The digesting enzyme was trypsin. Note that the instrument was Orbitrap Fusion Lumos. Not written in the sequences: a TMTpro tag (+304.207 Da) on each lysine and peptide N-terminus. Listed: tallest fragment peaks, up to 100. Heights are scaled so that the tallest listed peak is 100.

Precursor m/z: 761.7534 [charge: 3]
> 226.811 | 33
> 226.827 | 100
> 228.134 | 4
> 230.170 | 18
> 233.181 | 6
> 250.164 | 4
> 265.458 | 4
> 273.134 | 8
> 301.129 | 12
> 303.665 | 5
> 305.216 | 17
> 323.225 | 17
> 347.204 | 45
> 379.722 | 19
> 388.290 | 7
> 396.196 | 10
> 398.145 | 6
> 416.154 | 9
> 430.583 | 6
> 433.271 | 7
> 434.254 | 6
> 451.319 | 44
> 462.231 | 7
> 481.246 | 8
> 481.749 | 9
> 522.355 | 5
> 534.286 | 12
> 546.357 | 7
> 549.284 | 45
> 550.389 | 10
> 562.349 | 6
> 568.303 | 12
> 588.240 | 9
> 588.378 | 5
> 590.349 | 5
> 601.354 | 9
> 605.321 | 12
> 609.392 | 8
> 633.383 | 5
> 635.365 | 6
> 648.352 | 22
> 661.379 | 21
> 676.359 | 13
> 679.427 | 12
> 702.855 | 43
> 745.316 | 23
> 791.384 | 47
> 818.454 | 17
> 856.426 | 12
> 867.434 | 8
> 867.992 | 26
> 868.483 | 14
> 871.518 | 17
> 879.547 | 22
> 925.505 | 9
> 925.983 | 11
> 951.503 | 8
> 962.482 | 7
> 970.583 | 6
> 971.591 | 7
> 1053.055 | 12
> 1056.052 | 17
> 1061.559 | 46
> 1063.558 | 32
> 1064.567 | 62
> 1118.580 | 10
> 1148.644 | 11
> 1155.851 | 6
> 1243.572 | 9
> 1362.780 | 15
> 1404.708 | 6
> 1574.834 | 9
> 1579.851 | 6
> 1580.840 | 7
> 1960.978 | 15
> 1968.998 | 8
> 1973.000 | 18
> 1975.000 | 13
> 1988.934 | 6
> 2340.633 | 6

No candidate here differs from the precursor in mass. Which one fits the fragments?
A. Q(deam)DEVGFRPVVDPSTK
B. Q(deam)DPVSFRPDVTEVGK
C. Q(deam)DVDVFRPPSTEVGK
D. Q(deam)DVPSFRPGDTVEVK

Candidate D, Q(deam)DVPSFRPGDTVEVK.

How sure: probable
Peak assignments: 451.319 is y1, 550.389 is y2, 679.427 is y3, 879.547 is y5, 1148.644 is y8, 818.454 is y12^2, 867.992 is y13^2, 925.505 is y14^2, 434.254 is b1, 549.284 is b2, 648.352 is b3, 568.303 is b7^2, 1404.708 is b10, 702.855 is b10^2, 867.434 is b13^2, 962.482 is b6-17, 1118.580 is b7-17, 305.216 is whole tag